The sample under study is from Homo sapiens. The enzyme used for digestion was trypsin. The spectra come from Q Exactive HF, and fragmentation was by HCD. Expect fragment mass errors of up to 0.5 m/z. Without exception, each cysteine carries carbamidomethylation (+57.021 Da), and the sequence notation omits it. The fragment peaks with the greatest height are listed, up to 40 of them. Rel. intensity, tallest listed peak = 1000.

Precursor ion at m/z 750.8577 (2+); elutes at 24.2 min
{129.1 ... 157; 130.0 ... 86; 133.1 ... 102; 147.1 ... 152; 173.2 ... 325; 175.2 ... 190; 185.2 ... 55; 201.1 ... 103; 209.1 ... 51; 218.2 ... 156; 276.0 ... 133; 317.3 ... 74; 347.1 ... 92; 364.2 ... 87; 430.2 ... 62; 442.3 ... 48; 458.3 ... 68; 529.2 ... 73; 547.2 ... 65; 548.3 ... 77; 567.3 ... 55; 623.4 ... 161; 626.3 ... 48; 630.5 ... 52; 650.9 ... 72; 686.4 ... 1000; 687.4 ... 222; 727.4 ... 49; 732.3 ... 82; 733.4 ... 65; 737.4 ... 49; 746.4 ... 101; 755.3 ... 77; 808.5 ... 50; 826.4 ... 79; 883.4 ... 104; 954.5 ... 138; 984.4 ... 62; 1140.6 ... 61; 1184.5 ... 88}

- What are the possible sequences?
  SLCDAAHAQTEVAK [99%]

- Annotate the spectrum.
  y1 147.1; y2 218.2; y3 317.3; y7 746.4; y8 883.4; y8++ 442.3; y9 954.5; y11 1140.6; y12++ 650.9; b2 201.1; b5 547.2; b7 755.3; b8 826.4; b11 1184.5; y1-H2O 129.1; b4-H2O 458.3; b5-H2O 529.2; b7-H2O 737.4; b8-H2O 808.5; a2 173.2; a7 727.4

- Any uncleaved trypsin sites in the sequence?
  Zero missed sites.

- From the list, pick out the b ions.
  b2, b5, b7, b8 and b11.